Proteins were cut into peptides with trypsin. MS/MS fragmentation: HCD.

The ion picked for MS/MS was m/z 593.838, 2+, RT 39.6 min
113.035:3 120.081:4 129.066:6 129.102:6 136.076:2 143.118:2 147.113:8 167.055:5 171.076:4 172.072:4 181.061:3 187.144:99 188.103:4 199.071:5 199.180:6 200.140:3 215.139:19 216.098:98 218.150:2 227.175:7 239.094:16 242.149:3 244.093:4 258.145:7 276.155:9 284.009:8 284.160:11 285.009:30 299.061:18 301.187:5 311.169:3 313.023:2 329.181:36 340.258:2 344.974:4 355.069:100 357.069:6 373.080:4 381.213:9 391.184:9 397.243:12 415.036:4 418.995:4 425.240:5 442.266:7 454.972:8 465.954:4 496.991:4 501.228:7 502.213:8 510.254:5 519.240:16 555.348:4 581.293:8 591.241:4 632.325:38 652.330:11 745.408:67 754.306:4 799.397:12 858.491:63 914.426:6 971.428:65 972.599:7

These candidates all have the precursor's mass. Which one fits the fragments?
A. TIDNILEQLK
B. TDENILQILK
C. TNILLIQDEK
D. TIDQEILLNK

Choice C (TNILLIQDEK).

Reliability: confident, 99%
Assigned peaks: b2 216.098; y6 745.408; y7 858.491; y5 632.325; b3 329.181; y4 519.240; y3 391.184; y2 276.155; y4-NH3 502.213; y1 147.113; y4-H2O 501.228; int IL 227.175; y2-H2O 258.145; b4 442.266; int IL-CO 199.180; y1-H2O 129.102; b4-NH3 425.240; a3 301.187; b2-NH3 199.071; a2 188.103; b5 555.348; int QD 244.093; int IQ 242.149; b3-H2O 311.169; int ILL 340.258